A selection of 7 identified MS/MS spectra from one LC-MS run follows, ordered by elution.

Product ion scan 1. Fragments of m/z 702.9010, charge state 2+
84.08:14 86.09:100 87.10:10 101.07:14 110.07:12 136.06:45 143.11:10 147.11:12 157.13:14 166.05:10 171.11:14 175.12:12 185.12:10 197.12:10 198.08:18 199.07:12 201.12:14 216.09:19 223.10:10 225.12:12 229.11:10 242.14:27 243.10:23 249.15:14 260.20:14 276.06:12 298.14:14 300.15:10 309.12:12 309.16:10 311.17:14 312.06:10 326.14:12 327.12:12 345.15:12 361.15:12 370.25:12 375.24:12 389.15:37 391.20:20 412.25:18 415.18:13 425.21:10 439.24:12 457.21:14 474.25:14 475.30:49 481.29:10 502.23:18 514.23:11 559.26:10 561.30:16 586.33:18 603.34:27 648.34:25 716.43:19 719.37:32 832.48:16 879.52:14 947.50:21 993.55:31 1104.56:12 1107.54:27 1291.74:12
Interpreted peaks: 84.08 imm(K-NH3), 86.09 imm(L/I), 87.10 imm(L/I) M+1, 101.07 imm(Q), 147.11 y1, 171.11 b2, 260.20 y2, 370.25 y3-H2O, 391.20 int(NYL), 412.25 b4, 475.30 y4, 561.30 y9²⁺, 586.33 y5-NH3, 603.34 y5, 716.43 y6, 879.52 y7, 993.55 y8, 1104.56 y9-NH3, 1291.74 y11
Candidates, best first:
1) IGLQNYLQSQIK (99%)
Share of listed intensity explained: 38%
Observed mass: 1403.787 Da
Stretches of unproven order: S9-Q10

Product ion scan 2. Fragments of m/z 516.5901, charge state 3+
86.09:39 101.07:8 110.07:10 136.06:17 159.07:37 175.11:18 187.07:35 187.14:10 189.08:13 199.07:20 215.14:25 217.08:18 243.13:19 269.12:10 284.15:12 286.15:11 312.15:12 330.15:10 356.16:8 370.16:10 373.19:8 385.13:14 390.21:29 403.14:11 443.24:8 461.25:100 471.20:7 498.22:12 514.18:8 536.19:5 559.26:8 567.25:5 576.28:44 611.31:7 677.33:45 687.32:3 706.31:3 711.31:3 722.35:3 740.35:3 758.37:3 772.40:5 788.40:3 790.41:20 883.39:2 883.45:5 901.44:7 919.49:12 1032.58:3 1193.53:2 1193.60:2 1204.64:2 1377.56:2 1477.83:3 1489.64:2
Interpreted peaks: 159.07 a2, 175.11 y1, 187.07 b2, 187.14 int(TL-CO), 215.14 int(TL), 286.15 y2-NH3, 330.15 y6-H2O²⁺, 373.19 y3-NH3, 385.13 b4-H2O, 390.21 y3, 403.14 b4, 443.24 y4-H2O, 461.25 y4, 498.22 b5-H2O, 559.26 y5-NH3, 576.28 y5, 611.31 b6-H2O, 677.33 y6, 740.35 b7-H2O, 758.37 b7, 772.40 y7-H2O, 790.41 y7, 901.44 y8-H2O
Candidates, best first:
1) DADTLLELTDASQR (99%)
Share of listed intensity explained: 63%
Observed mass: 1546.748 Da
Stretches of unproven order: D1-A2, D3-T4, L5-E7, S12-Q13

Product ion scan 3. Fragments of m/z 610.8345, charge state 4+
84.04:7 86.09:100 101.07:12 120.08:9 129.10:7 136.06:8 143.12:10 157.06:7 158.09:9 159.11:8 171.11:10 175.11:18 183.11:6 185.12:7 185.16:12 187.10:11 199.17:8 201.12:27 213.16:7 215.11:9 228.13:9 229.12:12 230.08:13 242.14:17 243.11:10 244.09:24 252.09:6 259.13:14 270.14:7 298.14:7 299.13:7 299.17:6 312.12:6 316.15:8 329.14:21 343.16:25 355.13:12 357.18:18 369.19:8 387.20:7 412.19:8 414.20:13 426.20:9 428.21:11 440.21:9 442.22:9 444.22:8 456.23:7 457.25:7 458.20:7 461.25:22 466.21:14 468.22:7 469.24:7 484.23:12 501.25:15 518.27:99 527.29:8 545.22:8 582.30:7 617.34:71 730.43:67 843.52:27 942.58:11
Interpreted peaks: 143.12 a2, 158.09 y1-NH3, 171.11 b2, 175.11 y1, 243.11 int(GGQ), 259.13 y2-NH3, 298.14 int(SDI-H2O), 316.15 int(SDI), 329.14 int(NDV), 343.16 int(DIN), 357.18 int(LQD), 387.20 y3-NH3, 428.21 int(ALQD), 444.22 y4-NH3, 458.20 int(DIND), 461.25 y4, 501.25 y5-NH3, 518.27 y5, 527.29 b5, 617.34 y6, 730.43 y7, 843.52 y8, 942.58 y9
Candidates, best first:
1) VALQDAGLSVSDINDVILVGGQTR (90%)
Share of listed intensity explained: 51%
Observed mass: 2439.309 Da
Stretches of unproven order: V1-A2, L3-D5, A6-D15, G21-T23

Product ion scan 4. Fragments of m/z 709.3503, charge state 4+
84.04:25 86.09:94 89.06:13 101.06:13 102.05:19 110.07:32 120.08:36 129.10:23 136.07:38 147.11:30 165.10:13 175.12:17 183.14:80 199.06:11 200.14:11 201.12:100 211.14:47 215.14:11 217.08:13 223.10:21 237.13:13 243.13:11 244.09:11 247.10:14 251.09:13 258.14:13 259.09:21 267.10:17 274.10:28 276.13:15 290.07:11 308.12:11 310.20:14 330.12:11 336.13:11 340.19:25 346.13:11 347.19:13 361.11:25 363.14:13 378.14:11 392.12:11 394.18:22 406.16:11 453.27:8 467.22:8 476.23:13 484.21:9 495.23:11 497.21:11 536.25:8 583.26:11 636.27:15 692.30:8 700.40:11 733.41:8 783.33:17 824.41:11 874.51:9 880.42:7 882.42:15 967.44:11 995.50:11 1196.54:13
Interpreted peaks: 84.04 imm(E-H2O), 86.09 imm(L/I), 147.11 y1, 165.10 y3-H2O²⁺, 201.12 a2, 258.14 y2-H2O, 347.19 y3, 467.22 int(TVHE), 476.23 y4, 636.27 y5, 783.33 y6, 824.41 b7-H2O, 882.42 y7, 995.50 y8
Candidates, best first:
1) DISYYTVHESYVATIPLVFC[+57.0215]EAEK (90%)
Share of listed intensity explained: 31%
Observed mass: 2833.372 Da
Stretches of unproven order: D1-P16, A22-E23

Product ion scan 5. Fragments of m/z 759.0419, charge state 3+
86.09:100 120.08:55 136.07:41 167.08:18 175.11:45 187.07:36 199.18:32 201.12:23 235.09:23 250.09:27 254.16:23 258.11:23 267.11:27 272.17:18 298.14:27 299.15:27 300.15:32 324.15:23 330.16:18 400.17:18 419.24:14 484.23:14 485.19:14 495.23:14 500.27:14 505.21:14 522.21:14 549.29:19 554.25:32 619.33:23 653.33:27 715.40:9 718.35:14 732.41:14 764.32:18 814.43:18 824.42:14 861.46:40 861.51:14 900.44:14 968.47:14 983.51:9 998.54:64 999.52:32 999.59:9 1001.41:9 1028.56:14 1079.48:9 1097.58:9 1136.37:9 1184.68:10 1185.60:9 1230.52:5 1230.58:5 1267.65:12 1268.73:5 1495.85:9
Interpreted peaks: 175.11 y1, 187.07 b2, 300.15 b3, 419.24 y3, 549.29 y9²⁺, 619.33 y5, 715.40 y6-NH3, 732.41 y6, 861.46 y7, 998.54 y8, 1097.58 y9, 1267.65 y11-CH4SO
Candidates, best first:
1) ADLIVDTSEM[+15.9949]SVHELAEMLR (90%)
Share of listed intensity explained: 26%
Observed mass: 2274.104 Da
Stretches of unproven order: A1-D2, I4-S11, A16-E17, M18-L19

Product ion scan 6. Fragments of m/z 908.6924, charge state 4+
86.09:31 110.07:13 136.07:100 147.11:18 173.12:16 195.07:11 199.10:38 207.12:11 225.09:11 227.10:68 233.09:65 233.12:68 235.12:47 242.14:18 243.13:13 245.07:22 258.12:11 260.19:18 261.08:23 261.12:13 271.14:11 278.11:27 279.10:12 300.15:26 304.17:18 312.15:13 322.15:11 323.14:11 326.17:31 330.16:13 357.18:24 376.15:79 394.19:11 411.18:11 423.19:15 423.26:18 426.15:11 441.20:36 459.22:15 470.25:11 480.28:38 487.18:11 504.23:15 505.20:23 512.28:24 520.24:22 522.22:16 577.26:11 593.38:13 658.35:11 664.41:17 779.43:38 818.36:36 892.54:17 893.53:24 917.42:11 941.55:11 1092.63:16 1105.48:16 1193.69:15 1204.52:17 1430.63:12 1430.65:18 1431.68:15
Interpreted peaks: 147.11 y1, 260.19 y2, 261.08 b2-NH3, 278.11 b2, 423.26 y3, 480.28 y4, 487.18 b4-NH3, 504.23 b4, 593.38 y5, 664.41 y6, 779.43 y7, 892.54 y8, 1092.63 y10, 1193.69 y11
Candidates, best first:
1) YNPEVDTAPHSAFYDVPYDEQTSLLDALGYIK (90%)
Share of listed intensity explained: 19%
Observed mass: 3630.740 Da
Stretches of unproven order: Y1-N2, P3-E4, V5-Q21, S23-L24

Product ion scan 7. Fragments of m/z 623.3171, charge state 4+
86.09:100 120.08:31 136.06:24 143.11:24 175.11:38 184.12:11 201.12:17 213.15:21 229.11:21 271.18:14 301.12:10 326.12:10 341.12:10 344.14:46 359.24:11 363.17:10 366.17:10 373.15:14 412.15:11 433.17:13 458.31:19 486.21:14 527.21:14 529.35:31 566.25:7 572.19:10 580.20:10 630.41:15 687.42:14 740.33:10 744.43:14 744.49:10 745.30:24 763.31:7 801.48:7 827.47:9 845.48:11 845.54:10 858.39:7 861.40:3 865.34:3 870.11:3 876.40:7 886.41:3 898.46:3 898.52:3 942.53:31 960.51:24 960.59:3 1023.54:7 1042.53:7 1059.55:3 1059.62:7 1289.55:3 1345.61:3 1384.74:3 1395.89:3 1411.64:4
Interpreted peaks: 86.09 imm(L/I), 175.11 y1, 271.18 y2-NH3, 344.14 int(IDD), 359.24 y3, 373.15 b4, 412.15 b5-H2O, 458.31 y4, 529.35 y5, 630.41 y6, 687.42 y7, 744.43 y8, 745.30 b8-H2O, 763.31 b8, 827.47 y9-H2O, 845.48 y9, 858.39 b9-H2O, 876.40 b9, 942.53 y10-H2O, 960.51 y10, 1042.53 y11-NH3, 1059.55 y11, 1384.74 y14-H2O
Candidates, best first:
1) AEGDGEGFIVIDDLVDTGGTAVAIR (99%)
Share of listed intensity explained: 56%
Observed mass: 2489.239 Da
Stretches of unproven order: A1-D4, G5-F8, V10-L14, A23-I24

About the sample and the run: Phosphoproteomic-style LC-MS/MS runs of what is probably Klebsiella pneumoniae, with peptides enriched by hydroxy acid-modified metal oxide chromatography (HAMMOC). Runs include enriched samples, a precipitate fraction and a magA-labelled sample set, each in duplicate. Protease: trypsin.